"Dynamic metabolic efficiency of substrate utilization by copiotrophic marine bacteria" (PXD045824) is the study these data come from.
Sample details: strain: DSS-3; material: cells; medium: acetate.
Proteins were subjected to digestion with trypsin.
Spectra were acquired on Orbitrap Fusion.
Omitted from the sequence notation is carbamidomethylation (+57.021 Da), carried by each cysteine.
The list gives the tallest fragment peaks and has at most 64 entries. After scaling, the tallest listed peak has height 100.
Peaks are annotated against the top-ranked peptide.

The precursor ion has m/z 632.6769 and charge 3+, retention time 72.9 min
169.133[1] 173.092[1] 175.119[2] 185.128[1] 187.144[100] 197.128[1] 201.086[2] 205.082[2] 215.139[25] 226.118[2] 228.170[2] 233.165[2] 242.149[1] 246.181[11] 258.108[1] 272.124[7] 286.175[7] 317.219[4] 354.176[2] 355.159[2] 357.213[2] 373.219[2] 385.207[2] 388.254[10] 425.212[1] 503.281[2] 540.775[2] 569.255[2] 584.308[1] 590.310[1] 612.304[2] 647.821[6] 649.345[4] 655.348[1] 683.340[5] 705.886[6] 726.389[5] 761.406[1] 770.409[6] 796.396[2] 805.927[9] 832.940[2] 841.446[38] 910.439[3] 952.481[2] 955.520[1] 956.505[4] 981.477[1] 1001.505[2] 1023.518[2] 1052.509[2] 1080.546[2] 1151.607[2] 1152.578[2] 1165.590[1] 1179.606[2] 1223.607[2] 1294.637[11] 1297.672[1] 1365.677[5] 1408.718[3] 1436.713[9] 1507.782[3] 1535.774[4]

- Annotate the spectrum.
    173.092 internal AE-CO
  185.128 internal IA
  187.144 a2
  197.128 b2-H2O
  201.086 internal AE
  215.139 b2
  228.170 y2-H2O
  242.149 internal AAV
  246.181 y2
  258.108 internal EQ
  272.124 internal AAE
  286.175 b3
  317.219 y3
  355.159 internal PEQ
  357.213 b4
  385.207 internal IAAE
  388.254 y4
  503.281 y5
  569.255 internal PEQVD
  649.345 y12^2+
  705.886 y13^2+
  761.406 y14-H2O^2+
  770.409 y14^2+
  805.927 y15^2+
  832.940 y16-NH3^2+
  841.446 y16^2+
  956.505 y9

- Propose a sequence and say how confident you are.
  {"TIAAEINARPEQVDAAVK": 0.99}

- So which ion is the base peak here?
  The ion observed at m/z 187.144 is a2. It represents the first 2 residues (TI), charge 1+, minus CO.